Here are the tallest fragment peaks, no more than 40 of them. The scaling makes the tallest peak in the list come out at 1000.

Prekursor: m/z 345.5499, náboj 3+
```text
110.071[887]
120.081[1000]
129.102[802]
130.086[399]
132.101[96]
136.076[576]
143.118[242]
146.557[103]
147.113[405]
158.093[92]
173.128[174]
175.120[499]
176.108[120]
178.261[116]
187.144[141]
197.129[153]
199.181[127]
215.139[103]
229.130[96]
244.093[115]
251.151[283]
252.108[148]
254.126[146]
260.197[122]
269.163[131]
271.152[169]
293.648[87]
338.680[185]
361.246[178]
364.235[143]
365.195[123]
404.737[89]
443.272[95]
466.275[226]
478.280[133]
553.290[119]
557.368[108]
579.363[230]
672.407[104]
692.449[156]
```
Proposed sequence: ILHNPVTLK
Estimated confidence: 99%
Error: -0.5 ppm
Share of listed intensity explained: 38%
Backbone bonds with an ion: 6 of 8
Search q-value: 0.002
Fragment ions:
```text
110.071[887] (Imm-H)
120.081[1000] (none)
129.102[802] (y1-H2O)
130.086[399] (y1-NH3)
132.101[96] (none)
136.076[576] (none)
143.118[242] (none)
146.557[103] (none)
147.113[405] (y1)
158.093[92] (none)
173.128[174] (none)
175.120[499] (none)
176.108[120] (none)
178.261[116] (none)
187.144[141] (none)
197.129[153] (none)
199.181[127] (a2)
215.139[103] (none)
229.130[96] (none)
244.093[115] (none)
251.151[283] (none)
252.108[148] (none)
254.126[146] (none)
260.197[122] (y2)
269.163[131] (none)
271.152[169] (none)
293.648[87] (none)
338.680[185] (none)
361.246[178] (y3)
364.235[143] (b3)
365.195[123] (internal LHN)
404.737[89] (y7++)
443.272[95] (none)
466.275[226] (none)
478.280[133] (b4)
553.290[119] (none)
557.368[108] (y5)
579.363[230] (none)
672.407[104] (none)
692.449[156] (none)
```

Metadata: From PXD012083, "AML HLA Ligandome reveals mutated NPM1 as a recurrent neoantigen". The sample under study is from Homo sapiens. The sample: clinical group: acute myeloid leukemia; extract: HLA-bound peptides (immunoprecipitation). The spectra come from peptides that were not subjected to protease digestion. Peptides were fragmented with HCD.